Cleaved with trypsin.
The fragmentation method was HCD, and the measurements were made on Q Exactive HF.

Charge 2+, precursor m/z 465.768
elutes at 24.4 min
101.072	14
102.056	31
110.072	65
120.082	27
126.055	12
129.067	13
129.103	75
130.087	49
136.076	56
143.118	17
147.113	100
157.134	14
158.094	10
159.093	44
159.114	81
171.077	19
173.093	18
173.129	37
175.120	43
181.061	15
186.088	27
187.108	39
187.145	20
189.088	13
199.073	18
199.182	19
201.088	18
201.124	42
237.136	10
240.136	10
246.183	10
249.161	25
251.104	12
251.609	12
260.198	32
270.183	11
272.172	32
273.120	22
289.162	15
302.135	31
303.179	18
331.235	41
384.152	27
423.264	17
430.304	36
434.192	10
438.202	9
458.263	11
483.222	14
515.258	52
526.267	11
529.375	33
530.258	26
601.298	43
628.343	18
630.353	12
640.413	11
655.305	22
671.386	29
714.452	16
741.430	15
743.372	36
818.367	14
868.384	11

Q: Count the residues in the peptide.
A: The peptide has 9 residues.

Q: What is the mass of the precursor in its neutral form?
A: Applying (m/z − 1.00728) × 2 yields 929.521 Da.

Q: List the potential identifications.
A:
* ESGQVVAIK	99%

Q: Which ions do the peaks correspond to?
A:
  147.113 y1
  260.198 y2
  331.235 y3
  430.304 y4
  529.375 y5
  714.452 y7
  129.103 y1-H2O
  130.087 y1-NH3
  199.073 b2-H2O
  384.152 b4-H2O
  483.222 b5-H2O
  102.056 a1
  189.088 a2
  270.183 internal VVA
  273.120 internal SGQ
  101.072 Q immonium

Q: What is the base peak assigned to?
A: The peak at m/z 147.113 is y1: the last residue (K), charge 1+.

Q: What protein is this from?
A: Serine/threonine-protein kinase 3 (STK3, Q13188), residues 48 to 56.

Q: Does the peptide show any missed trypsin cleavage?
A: None present.